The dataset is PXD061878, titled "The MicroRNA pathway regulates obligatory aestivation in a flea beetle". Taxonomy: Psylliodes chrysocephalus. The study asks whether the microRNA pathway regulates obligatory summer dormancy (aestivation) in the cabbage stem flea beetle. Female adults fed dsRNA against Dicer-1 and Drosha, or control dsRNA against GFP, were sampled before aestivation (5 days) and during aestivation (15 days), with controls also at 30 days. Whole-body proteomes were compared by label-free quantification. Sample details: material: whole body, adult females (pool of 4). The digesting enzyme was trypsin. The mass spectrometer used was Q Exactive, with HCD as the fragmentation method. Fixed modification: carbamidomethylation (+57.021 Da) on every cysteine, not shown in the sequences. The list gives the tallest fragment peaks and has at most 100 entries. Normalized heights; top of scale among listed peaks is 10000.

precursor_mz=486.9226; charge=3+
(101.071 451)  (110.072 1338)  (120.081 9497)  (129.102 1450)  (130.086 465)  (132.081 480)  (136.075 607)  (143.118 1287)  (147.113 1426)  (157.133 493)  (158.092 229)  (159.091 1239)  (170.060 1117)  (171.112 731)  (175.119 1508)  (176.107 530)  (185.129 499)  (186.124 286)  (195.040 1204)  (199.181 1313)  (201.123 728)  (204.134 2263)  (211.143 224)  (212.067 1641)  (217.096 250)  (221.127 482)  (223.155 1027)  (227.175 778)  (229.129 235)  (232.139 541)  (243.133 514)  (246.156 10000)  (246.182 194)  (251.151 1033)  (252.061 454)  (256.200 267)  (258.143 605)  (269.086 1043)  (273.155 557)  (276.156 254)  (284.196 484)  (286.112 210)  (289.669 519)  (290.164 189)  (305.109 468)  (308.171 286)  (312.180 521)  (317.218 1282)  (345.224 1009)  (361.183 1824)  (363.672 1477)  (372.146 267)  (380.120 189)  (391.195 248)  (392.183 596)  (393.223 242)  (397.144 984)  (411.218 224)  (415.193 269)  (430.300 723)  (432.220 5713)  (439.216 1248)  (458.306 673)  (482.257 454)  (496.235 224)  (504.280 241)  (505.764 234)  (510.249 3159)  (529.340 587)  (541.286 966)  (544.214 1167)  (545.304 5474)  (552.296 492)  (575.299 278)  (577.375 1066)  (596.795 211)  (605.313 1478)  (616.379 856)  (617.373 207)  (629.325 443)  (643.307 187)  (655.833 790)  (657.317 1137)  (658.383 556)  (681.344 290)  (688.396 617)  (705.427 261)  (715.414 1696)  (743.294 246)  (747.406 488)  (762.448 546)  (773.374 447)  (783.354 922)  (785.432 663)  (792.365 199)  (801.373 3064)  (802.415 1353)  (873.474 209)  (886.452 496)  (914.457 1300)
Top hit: HIGMAFSGLIADAR, confident, 99%
Modified residues: none
Elemental formula: C64H103N19O18S
Calculated mass: 1457.7449 Da
Error: +0.7 ppm
Intensity explained: 61%
Bond coverage: 12 of 13
Protein's organism: Psylliodes chrysocephalus
Stretches of unproven order: H1-I2
Peak assignments: 175.119 y1 | 246.156 y2 | 361.183 y3 | 432.220 y4 | 545.304 y5 | 273.155 y5^2 | 658.383 y6 | 715.414 y7 | 251.151 b2 | 308.171 b3 | 439.216 b4 | 510.249 b5 | 657.317 b6 | 801.373 b8 | 914.457 b9 | 158.092 y1-NH3 | 229.129 y2-NH3 | 415.193 y4-NH3 | 290.164 b3-H2O | 363.672 b7-H2O^2 | 783.354 b8-H2O | 392.183 b8-H2O^2 | 223.155 a2 | 411.218 a4 | 482.257 a5 | 629.325 a6 | 773.374 a8 | 143.118 internal-IG-CO | 157.133 internal-IA-CO | 171.112 internal-IG | 185.129 internal-IA | 199.181 internal-LI-CO | 227.175 internal-LI | 258.143 internal-SGL | 284.196 internal-GLI | 110.072 imm H | 120.081 imm F